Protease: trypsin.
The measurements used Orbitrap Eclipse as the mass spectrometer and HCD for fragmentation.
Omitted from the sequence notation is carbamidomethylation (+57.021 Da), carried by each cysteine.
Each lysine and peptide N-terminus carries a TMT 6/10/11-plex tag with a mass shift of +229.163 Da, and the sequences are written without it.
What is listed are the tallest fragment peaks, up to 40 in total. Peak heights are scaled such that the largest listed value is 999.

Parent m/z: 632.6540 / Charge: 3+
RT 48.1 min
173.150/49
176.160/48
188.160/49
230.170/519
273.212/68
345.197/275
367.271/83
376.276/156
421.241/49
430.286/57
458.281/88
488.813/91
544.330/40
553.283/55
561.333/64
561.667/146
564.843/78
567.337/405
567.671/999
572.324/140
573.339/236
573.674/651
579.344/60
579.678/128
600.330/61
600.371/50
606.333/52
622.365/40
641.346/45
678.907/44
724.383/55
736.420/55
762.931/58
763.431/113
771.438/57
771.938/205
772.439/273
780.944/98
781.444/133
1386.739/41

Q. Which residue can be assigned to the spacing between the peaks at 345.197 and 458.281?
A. The spacing comes out at 113.084. That corresponds to leucine or isoleucine (L/I), residue mass 113.084.

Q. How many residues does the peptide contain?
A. Peptide length = 9 residues.

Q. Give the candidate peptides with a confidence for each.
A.
1) DLNS(ph)T(ph)NEKK 99%

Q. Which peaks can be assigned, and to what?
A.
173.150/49 n/a
176.160/48 n/a
188.160/49 n/a
230.170/519 tag ion
273.212/68 n/a
345.197/275 b1
367.271/83 y2 2+
376.276/156 y1
421.241/49 n/a
430.286/57 a2
458.281/88 b2
488.813/91 y4 2+
544.330/40 a3
553.283/55 n/a
561.333/64 n/a
561.667/146 n/a
564.843/78 n/a
567.337/405 n/a
567.671/999 n/a
572.324/140 b3
573.339/236 n/a
573.674/651 n/a
579.344/60 n/a
579.678/128 n/a
600.330/61 n/a
600.371/50 n/a
606.333/52 n/a
622.365/40 n/a
641.346/45 b4-H3PO4
678.907/44 n/a
724.383/55 n/a
736.420/55 n/a
762.931/58 n/a
763.431/113 n/a
771.438/57 n/a
771.938/205 n/a
772.439/273 n/a
780.944/98 n/a
781.444/133 n/a
1386.739/41 n/a